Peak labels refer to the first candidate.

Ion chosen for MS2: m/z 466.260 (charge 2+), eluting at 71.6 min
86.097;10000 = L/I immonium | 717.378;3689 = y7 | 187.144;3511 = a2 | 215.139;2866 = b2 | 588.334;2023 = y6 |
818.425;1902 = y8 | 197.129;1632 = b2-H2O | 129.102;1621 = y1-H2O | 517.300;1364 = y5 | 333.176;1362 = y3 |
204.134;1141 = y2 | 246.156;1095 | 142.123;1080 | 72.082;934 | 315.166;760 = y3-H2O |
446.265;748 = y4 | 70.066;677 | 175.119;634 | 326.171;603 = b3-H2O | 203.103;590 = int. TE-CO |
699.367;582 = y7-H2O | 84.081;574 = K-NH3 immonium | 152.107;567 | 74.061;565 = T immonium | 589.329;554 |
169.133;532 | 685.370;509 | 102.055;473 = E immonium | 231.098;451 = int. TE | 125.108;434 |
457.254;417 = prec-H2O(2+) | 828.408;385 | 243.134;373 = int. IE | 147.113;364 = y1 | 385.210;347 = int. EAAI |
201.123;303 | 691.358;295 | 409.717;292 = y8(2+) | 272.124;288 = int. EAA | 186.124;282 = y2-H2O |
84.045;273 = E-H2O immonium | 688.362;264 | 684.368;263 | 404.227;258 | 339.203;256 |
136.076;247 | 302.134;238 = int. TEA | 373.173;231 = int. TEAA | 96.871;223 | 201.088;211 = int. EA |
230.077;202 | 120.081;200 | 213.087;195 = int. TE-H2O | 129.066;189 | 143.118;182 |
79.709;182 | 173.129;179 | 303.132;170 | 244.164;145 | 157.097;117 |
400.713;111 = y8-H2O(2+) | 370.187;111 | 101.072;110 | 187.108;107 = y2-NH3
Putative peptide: LTEAAIEGK
Confidence: 0.99
Modifications: none | Matched intensity: 78% | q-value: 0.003 | Cleavage: one end was not made by the enzyme | Order not fixed by the main ion series: none

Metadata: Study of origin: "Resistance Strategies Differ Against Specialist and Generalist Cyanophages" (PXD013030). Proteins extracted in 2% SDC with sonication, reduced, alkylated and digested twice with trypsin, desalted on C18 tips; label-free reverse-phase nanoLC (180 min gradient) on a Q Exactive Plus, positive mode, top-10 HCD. Experimental condition: organism: Synechococcus; treatment: cyanophage infection. The peptides come from proteins digested with trypsin. Frag. method: HCD.